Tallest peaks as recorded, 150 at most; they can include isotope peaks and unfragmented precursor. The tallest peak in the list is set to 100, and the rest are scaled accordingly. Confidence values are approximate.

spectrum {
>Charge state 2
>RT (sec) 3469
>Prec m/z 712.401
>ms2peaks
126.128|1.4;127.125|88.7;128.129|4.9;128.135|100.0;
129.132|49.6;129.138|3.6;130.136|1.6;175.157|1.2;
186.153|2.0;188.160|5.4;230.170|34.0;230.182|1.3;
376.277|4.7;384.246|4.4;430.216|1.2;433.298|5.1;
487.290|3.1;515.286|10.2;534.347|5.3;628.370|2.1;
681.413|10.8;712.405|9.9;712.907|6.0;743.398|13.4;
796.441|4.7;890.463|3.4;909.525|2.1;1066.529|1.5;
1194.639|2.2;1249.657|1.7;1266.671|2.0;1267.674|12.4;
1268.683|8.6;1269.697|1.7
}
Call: (tmt)-PGMLDFTGK(tmt)
Probability correct: 0.99
Close rivals: none found
Calculated mass: 1422.7947 Da; Bonds covered: 7 of 8; Source protein: Acyl-CoA-binding protein (dbi, Q6P5L2); Residues: 45-53; Protein's organism: Danio rerio
Identified fragments: 126.13 tag reporter, 127.13 tag reporter, 128.13 tag reporter, 128.14 tag reporter, 129.13 tag reporter, 129.14 tag reporter, 130.14 tag reporter, 230.17 intact tag, 376.28 y1+, 384.25 b2+, 433.30 y2+, 487.29 a3+, 515.29 b3+, 534.35 y3+, 628.37 b4+, 681.41 y4+, 712.41 precursor++, 712.91 precursor++ 13C, 743.40 b5+, 796.44 y5+, 890.46 b6+, 909.53 y6+

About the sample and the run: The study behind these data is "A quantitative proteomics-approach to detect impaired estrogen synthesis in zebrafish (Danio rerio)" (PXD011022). Derived from Danio rerio. Sample conditions: material: liver; time: 21 days exposure. The digestion used trypsin. The peptides were measured on Q Exactive.